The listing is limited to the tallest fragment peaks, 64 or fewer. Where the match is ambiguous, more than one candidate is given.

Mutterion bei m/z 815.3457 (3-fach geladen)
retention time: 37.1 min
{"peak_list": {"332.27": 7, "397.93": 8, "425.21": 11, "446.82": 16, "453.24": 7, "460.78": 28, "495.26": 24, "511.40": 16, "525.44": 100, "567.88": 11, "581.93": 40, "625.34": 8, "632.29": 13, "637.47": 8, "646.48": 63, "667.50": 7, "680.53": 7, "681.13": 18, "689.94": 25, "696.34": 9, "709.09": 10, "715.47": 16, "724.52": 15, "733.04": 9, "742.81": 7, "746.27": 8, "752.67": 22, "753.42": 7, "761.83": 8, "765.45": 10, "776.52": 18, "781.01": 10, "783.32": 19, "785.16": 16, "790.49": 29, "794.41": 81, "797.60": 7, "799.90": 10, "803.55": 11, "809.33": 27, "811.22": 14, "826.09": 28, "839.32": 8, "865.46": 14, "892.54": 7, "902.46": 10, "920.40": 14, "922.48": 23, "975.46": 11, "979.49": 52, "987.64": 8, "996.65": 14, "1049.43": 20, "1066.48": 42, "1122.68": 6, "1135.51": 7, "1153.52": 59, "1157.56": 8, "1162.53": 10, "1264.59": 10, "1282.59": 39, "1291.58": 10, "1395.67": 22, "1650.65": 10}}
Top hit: AEDHGDASHELESSGGAPSDYGQK [99%]
Modified residues: none; Chemical formula: C99H146N30O43; Theoretical neutral mass: 2443.0160 Da; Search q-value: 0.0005; Species: Pogona vitticeps; Residues the ladder does not order: A1-E2, D3-H4, G5-D6, P18-D20, G22-K24
Marked peaks: y3 332.27; y7 2+ 397.93; a4 425.21; b4 453.24; b9 2+ 460.78; y4 495.26; b10 2+ 525.44; b11 2+ 581.93; b6 625.34; b12-H2O 2+ 637.47; b12 2+ 646.48; b13 2+ 689.94; b7 696.34; b14-H2O 2+ 724.52; b15 2+ 761.83; b8 783.32; b16 2+ 790.49; y7 794.41; prec-H2O 3+ 809.33; b17 2+ 826.09; y8 865.46; b9 920.40; y9 922.48; b20 2+ 975.46; y10 979.49; y20-H2O 2+ 987.64; y20 2+ 996.65; b10 1049.43; y11 1066.48; y22 2+ 1122.68; y12-H2O 1135.51; y12 1153.52; b11 1162.53; y13-H2O 1264.59; y13 1282.59; b12 1291.58; y14 1395.67; b17 1650.65

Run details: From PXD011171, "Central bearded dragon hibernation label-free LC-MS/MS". Material from Pogona vitticeps was analysed. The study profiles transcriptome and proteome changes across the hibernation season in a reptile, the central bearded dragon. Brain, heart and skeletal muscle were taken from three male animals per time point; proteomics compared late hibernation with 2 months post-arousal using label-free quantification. enzyme=trypsin. Recorded on Orbitrap Fusion Lumos. Fragments were measured at unit resolution, so match them within 0.5 m/z.